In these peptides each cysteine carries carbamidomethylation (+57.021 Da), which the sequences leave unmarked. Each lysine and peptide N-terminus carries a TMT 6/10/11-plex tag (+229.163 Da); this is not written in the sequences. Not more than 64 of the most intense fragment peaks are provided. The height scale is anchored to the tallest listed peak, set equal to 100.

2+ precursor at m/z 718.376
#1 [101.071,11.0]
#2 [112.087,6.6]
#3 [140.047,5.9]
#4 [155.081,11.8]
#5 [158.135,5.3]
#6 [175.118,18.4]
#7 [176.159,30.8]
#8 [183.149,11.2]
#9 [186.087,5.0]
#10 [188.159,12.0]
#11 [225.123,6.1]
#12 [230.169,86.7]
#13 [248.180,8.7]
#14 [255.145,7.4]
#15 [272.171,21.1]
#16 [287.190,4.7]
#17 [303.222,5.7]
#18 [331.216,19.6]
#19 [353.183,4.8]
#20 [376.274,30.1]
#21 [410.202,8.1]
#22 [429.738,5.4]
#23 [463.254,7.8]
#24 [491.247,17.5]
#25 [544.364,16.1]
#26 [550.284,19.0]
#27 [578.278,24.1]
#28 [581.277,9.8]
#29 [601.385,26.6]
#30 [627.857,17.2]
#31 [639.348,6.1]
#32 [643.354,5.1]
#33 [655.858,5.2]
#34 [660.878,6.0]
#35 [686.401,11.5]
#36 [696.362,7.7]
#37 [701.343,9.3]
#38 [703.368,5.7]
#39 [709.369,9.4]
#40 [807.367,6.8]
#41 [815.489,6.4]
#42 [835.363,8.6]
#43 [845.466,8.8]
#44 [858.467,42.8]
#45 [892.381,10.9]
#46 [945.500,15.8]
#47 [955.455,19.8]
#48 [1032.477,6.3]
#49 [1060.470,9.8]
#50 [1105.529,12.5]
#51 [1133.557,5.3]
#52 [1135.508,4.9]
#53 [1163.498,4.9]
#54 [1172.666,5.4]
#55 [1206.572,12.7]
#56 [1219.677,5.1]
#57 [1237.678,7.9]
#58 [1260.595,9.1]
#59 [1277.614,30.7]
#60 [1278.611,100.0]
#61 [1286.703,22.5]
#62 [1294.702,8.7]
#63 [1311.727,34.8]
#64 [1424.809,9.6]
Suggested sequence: TCSPCGPAK
Est. probability: 99%
Runners-up: n/a
Elemental formula: C54[13C]8H104N14[15N]2O18S2
Bond coverage: 6 of 8
Protein match: ShKT domain-containing protein (NEMVEDRAFT_v1g241092, A7RW24)
Residues: 66-74
Neutral mass: 1434.737 Da
Assigned peaks:
#1 [101.071,11.0] <unassigned>
#2 [112.087,6.6] <unassigned>
#3 [140.047,5.9] <unassigned>
#4 [155.081,11.8] <unassigned>
#5 [158.135,5.3] <unassigned>
#6 [175.118,18.4] <unassigned>
#7 [176.159,30.8] <unassigned>
#8 [183.149,11.2] <unassigned>
#9 [186.087,5.0] <unassigned>
#10 [188.159,12.0] <unassigned>
#11 [225.123,6.1] <unassigned>
#12 [230.169,86.7] <whole tag>
#13 [248.180,8.7] <unassigned>
#14 [255.145,7.4] <unassigned>
#15 [272.171,21.1] <unassigned>
#16 [287.190,4.7] <unassigned>
#17 [303.222,5.7] <a1>
#18 [331.216,19.6] <b1>
#19 [353.183,4.8] <unassigned>
#20 [376.274,30.1] <y1>
#21 [410.202,8.1] <unassigned>
#22 [429.738,5.4] <y6 2+>
#23 [463.254,7.8] <a2>
#24 [491.247,17.5] <b2>
#25 [544.364,16.1] <y3>
#26 [550.284,19.0] <a3>
#27 [578.278,24.1] <b3>
#28 [581.277,9.8] <unassigned>
#29 [601.385,26.6] <y4>
#30 [627.857,17.2] <unassigned>
#31 [639.348,6.1] <unassigned>
#32 [643.354,5.1] <unassigned>
#33 [655.858,5.2] <unassigned>
#34 [660.878,6.0] <unassigned>
#35 [686.401,11.5] <unassigned>
#36 [696.362,7.7] <unassigned>
#37 [701.343,9.3] <unassigned>
#38 [703.368,5.7] <unassigned>
#39 [709.369,9.4] <precursor-H2O 2+>
#40 [807.367,6.8] <a5>
#41 [815.489,6.4] <unassigned>
#42 [835.363,8.6] <b5>
#43 [845.466,8.8] <unassigned>
#44 [858.467,42.8] <y6>
#45 [892.381,10.9] <b6>
#46 [945.500,15.8] <y7>
#47 [955.455,19.8] <unassigned>
#48 [1032.477,6.3] <a8>
#49 [1060.470,9.8] <b8>
#50 [1105.529,12.5] <y8>
#51 [1133.557,5.3] <unassigned>
#52 [1135.508,4.9] <unassigned>
#53 [1163.498,4.9] <unassigned>
#54 [1172.666,5.4] <unassigned>
#55 [1206.572,12.7] <unassigned>
#56 [1219.677,5.1] <unassigned>
#57 [1237.678,7.9] <unassigned>
#58 [1260.595,9.1] <unassigned>
#59 [1277.614,30.7] <unassigned>
#60 [1278.611,100.0] <unassigned>
#61 [1286.703,22.5] <unassigned>
#62 [1294.702,8.7] <unassigned>
#63 [1311.727,34.8] <unassigned>
#64 [1424.809,9.6] <unassigned>

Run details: The sample was taken from Nematostella vectensis. The sample: material: decellularized mesoglea (extracellular matrix). Protein digestion was performed with trypsin. Note that the instrument was Q Exactive.